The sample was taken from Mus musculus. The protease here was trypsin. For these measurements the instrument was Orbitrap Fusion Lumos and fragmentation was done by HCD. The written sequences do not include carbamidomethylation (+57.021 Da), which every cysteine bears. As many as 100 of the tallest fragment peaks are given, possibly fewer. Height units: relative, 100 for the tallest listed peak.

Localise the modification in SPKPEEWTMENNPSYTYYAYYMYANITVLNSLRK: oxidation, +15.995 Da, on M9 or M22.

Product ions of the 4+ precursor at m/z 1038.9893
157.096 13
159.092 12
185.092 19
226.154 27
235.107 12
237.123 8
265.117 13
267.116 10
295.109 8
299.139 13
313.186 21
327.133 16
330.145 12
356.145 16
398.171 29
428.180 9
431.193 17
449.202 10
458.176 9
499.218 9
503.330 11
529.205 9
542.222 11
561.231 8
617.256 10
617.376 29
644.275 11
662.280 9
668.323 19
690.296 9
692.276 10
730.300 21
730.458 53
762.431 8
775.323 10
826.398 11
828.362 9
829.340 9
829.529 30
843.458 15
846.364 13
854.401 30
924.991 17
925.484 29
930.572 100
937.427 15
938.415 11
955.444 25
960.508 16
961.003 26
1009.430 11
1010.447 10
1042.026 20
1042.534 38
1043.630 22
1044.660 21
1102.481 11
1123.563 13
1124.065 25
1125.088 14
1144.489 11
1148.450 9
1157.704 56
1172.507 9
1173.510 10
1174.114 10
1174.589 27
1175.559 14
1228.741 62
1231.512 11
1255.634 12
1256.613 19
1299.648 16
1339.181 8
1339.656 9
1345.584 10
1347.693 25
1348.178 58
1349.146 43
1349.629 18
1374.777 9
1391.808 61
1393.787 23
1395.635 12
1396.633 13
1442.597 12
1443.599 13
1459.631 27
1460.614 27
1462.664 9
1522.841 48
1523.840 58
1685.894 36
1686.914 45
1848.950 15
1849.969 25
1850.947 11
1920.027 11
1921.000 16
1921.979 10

b12 at 1459.631, y13 at 1522.841 and y14 at 1685.894 can be matched with the modification on M9, but not with it on M22. The modification is placed on M9, which gives SPKPEEWTM(ox)ENNPSYTYYAYYMYANITVLNSLRK.

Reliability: 99%
Explained peaks:
- 157.096: b3^2
- 159.092: Imm-W
- 185.092: b2
- 226.154: internal PK
- 235.107: internal YA
- 237.123: internal YT-28
- 265.117: internal YT
- 267.116: internal YM-28
- 295.109: internal YM
- 299.139: internal YY-28
- 313.186: b3
- 327.133: internal YY
- 356.145: internal PEE
- 398.171: internal YYA
- 428.180: internal YTY
- 449.202: internal PSYT
- 458.176: internal YYM
- 499.218: internal TYYA
- 503.330: y4
- 542.222: internal PEEW
- 561.231: internal YYAY
- 617.376: y5
- 668.323: b6
- 730.300: b12^2
- 730.458: y6
- 829.529: y7
- 843.458: y14^2
- 854.401: b7
- 924.991: y15^2
- 930.572: y8
- 937.427: b8-18
- 938.415: b8-17
- 955.444: b8
- 960.508: y16^2
- 961.003: y16^2+i
- 1042.026: y17^2
- 1042.534: y17^2+i
- 1102.481: b9
- 1123.563: y18^2
- 1124.065: y18^2+i
- 1144.489: b19-17^2
- 1157.704: y10
- 1174.114: y19^2
- 1228.741: y11
- 1231.512: b10
- 1255.634: y20^2
- 1345.584: b11
- 1347.693: y22^2
- 1374.777: y12-17
- 1391.808: y12
- 1442.597: b12-17
- 1443.599: b12-17+i
- 1459.631: b12
- 1522.841: y13
- 1523.840: y13+i
- 1685.894: y14
- 1848.950: y15
- 1849.969: y15+i
- 1920.027: y16